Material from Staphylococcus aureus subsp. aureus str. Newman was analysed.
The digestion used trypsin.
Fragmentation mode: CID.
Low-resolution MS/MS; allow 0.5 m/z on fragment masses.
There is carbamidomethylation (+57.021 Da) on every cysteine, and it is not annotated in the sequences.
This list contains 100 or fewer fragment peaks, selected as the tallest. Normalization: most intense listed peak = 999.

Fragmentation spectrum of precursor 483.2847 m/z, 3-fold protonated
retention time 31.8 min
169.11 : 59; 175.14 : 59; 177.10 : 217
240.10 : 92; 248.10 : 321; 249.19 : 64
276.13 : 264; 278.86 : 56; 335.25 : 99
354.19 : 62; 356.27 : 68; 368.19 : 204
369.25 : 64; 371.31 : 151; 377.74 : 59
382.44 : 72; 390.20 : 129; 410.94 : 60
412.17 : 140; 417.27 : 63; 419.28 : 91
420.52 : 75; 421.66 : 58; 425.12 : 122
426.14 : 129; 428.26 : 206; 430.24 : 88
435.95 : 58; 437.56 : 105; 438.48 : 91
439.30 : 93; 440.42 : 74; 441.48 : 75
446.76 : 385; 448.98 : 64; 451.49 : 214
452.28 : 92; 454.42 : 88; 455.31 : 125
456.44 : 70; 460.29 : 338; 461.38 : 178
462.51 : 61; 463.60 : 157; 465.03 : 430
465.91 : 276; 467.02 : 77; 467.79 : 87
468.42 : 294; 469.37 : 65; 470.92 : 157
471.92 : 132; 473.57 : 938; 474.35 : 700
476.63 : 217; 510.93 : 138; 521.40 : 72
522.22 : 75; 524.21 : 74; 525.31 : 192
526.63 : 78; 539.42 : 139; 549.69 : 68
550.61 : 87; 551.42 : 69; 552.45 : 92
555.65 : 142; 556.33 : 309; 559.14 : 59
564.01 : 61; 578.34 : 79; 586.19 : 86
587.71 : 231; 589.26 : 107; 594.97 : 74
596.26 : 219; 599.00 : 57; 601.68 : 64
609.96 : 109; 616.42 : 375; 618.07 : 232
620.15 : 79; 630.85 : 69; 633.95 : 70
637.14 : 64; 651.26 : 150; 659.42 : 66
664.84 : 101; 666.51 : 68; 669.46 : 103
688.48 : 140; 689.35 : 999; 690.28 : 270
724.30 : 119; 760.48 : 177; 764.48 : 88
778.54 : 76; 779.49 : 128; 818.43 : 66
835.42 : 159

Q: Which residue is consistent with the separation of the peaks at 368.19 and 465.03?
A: Spacing 96.84 -> proline (P), residue mass 97.05.

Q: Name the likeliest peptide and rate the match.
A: KPAAPGTGVIAGGPVR
How sure: 99%

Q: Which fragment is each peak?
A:
175.14	y1
368.19	b4
369.25	b4 M+1
371.31	y3
390.20	b9²⁺
428.26	y4
446.76	b10²⁺
465.03	b5
510.93	b12²⁺
522.22	b6
556.33	y6
669.46	y7
779.49	b9